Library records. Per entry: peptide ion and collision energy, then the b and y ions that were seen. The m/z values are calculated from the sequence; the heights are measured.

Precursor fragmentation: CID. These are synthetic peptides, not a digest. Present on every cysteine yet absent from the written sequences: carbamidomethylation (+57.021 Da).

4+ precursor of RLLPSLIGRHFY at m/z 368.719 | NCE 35
182.081  5% (y1)
192.142  7% (b3^2)
208.108  1% (y4^3)
227.115  1% (y5^3)
240.668  1% (b4^2)
264.810  1% (y6^3)
270.192  100% (b2)
284.184  1% (b5^2)
302.505  1% (y7^3)
329.150  5% (y2)
331.515  1% (y8^3)
340.169  2% (y5^2)
340.726  2% (b6^2)
363.866  30% (y9^3)
383.277  48% (b3)
396.711  12% (y6^2)
401.561  3% (y10^3)
425.779  1% (b8^2)
430.931  52% (b11^3)
439.256  1% (y11^3)
453.253  7% (y7^2)
466.208  1% (y3)
480.329  1% (b4)
496.769  15% (y8^2)
503.830  1% (b9^2)
545.296  45% (y9^2)
567.361  1% (b5)
601.838  1% (y10^2)
645.893  1% (b11^2)
679.331  1% (y5)
680.445  1% (b6)
792.415  1% (y6)
793.529  1% (b7)
905.499  1% (y7)

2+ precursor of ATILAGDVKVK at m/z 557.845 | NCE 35
173.092  2% (b2)
246.181  5% (y2)
286.176  12% (b3)
323.200  1% (y6^2)
358.719  2% (y7^2)
374.276  4% (y3)
399.260  17% (b4)
415.261  8% (y8^2)
435.258  1% (b9^2)
470.297  11% (b5)
471.803  46% (y9^2)
473.345  27% (y4)
484.792  1% (b10^2)
522.327  11% (y10^2)
527.319  3% (b6)
588.372  8% (y5)
642.346  10% (b7)
645.393  88% (y6)
716.430  100% (y7)
741.414  5% (b8)
829.514  50% (y8)
869.509  2% (b9)
942.598  8% (y9)
968.578  15% (b10)
1043.646  1% (y10)

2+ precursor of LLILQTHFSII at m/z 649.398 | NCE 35
227.175  5% (b2)
245.186  8% (y2)
332.218  1% (y3)
340.259  5% (b3)
359.200  1% (y6^2)
410.258  1% (b7^2)
423.229  1% (y7^2)
453.344  3% (b4)
479.286  14% (y4)
483.792  4% (b8^2)
527.308  44% (b9^2)
536.313  21% (y9^2)
581.402  7% (b5)
583.850  100% (b10^2)
592.856  21% (y10^2)
616.345  10% (y5)
682.450  3% (b6)
717.393  7% (y6)
819.509  18% (b7)
845.452  8% (y7)
958.536  12% (y8)
966.577  4% (b8)
1053.609  35% (b9)
1071.620  11% (y9)
1166.693  12% (b10)
1184.704  1% (y10)

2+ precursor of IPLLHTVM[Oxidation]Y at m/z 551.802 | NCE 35
182.081  7% (y1)
211.144  5% (b2)
324.228  5% (b3)
329.117  39% (y2)
333.649  1% (y5^2)
338.213  1% (b6^2)
387.747  2% (b7^2)
428.185  4% (y3)
437.312  3% (b4)
461.265  100% (b8^2)
495.260  59% (y8^2)
529.233  12% (y4)
574.371  10% (b5)
666.292  5% (y5)
675.419  5% (b6)
774.487  37% (b7)
779.376  5% (y6)
892.460  15% (y7)
921.523  12% (b8)
989.512  11% (y8)

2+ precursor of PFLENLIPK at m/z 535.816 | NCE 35
244.166  78% (y2)
245.128  18% (b2)
357.213  11% (y6^2)
357.250  11% (y3)
358.213  7% (b3)
413.755  1% (y7^2)
470.334  4% (y4)
487.255  11% (b4)
487.289  11% (y8^2)
584.377  11% (y5)
601.298  4% (b5)
713.419  14% (y6)
714.382  25% (b6)
826.503  41% (y7)
827.466  100% (b7)
924.519  2% (b8)
973.572  7% (y8)

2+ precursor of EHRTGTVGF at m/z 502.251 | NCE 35
166.086  39% (y1)
223.108  94% (y2)
267.109  26% (b2)
291.143  1% (b5^2)
322.176  21% (y3)
341.667  5% (b6^2)
369.201  13% (y7^2)
391.201  100% (b7^2)
419.712  65% (b8^2)
423.210  33% (b3)
423.224  33% (y4)
437.730  31% (y8^2)
480.245  36% (y5)
524.258  3% (b4)
581.279  23% (b5)
581.293  23% (y6)
682.327  11% (b6)
737.394  64% (y7)
781.395  29% (b7)
838.417  17% (b8)
874.453  1% (y8)